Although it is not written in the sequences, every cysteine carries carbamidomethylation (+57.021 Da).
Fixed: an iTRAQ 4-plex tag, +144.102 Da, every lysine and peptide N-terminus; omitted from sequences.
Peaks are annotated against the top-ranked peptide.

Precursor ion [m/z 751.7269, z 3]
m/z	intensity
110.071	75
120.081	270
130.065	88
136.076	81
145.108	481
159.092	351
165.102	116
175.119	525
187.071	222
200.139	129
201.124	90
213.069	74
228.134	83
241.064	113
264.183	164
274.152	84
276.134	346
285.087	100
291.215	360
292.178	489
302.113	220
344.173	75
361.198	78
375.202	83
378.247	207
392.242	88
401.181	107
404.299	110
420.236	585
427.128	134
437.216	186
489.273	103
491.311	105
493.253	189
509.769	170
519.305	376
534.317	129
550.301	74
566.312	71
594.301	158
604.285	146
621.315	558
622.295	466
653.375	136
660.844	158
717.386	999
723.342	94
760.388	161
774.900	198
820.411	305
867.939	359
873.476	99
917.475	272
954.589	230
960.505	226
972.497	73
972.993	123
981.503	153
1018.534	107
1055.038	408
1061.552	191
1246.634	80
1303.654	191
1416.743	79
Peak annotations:
m/z 175.119: y1
m/z 361.198: y2
m/z 621.315: y4
m/z 489.273: y7++
m/z 660.844: y11++
m/z 717.386: y12++
m/z 774.900: y13++
m/z 867.939: y14++
m/z 917.475: y15++
m/z 981.503: y16++
m/z 292.178: b1
m/z 420.236: b2
m/z 519.305: b3
m/z 820.411: b5
m/z 344.173: y2-NH3
m/z 604.285: y4-NH3
m/z 760.388: y5-NH3
m/z 873.476: y6-NH3
m/z 960.505: y7-NH3
m/z 1061.552: y8-NH3
m/z 1246.634: y10-NH3
m/z 1303.654: y11-NH3
m/z 1416.743: y12-NH3
m/z 972.993: y16-NH3++
m/z 972.497: b7-H2O
m/z 264.183: a1
m/z 392.242: a2
m/z 491.311: a3
m/z 200.139: internal QV-CO
m/z 201.124: internal SI
m/z 228.134: internal QV
m/z 302.113: internal WD
m/z 401.181: internal VWD
m/z 120.081: imm. F
m/z 136.076: imm. Y
m/z 159.092: imm. W
m/z 145.108: whole tag
Proposed peptides:
  FQVWDLGGQTSIRPYWR - 99%
Mods: only the fixed ones
Elemental formula: C103[13C]3H153N28[15N]O26
Calculated mass: 2252.1613 Da
Protein's organism: Mus musculus

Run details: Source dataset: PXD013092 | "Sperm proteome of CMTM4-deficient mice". Sample species: Mus musculus. Sample details: material: sperm; itraq mix: Cmtm4 knockout and wild type. Enzyme used for proteolysis: trypsin. Note that the instrument was Q Exactive.